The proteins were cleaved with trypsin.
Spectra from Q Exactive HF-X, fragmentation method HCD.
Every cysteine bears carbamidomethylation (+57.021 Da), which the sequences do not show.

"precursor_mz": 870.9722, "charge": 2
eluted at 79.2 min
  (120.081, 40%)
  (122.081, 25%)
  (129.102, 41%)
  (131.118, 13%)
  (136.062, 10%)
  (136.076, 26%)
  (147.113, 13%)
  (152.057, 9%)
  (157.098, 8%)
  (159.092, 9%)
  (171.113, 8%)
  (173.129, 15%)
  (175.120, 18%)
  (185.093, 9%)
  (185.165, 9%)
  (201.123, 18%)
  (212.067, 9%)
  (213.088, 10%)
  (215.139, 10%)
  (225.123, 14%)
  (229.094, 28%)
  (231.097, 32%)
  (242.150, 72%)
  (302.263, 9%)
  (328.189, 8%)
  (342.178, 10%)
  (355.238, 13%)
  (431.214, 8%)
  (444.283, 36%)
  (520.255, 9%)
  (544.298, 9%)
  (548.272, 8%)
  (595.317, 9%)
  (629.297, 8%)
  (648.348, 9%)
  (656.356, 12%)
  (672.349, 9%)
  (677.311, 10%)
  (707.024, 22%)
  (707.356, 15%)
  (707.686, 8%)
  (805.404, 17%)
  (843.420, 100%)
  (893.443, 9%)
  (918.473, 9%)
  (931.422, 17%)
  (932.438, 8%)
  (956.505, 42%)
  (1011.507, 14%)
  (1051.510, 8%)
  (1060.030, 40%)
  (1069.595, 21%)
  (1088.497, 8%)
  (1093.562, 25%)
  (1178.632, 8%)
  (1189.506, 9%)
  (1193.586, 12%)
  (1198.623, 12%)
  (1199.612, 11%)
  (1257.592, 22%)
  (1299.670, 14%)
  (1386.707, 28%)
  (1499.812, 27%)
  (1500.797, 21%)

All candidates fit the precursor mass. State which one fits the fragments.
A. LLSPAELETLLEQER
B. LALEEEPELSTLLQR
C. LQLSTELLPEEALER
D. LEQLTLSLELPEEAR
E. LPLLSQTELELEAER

C

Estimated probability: 99%
Labelled peaks: y1 (175.12), y7 (843.42), y8 (956.51), y9 (1069.60), y10 (1198.62), y11 (1299.67), y12 (1386.71), y13 (1499.81), b2 (242.15), b3 (355.24), b6 (672.35), b2-NH3 (225.12), internal-LSTE (431.21)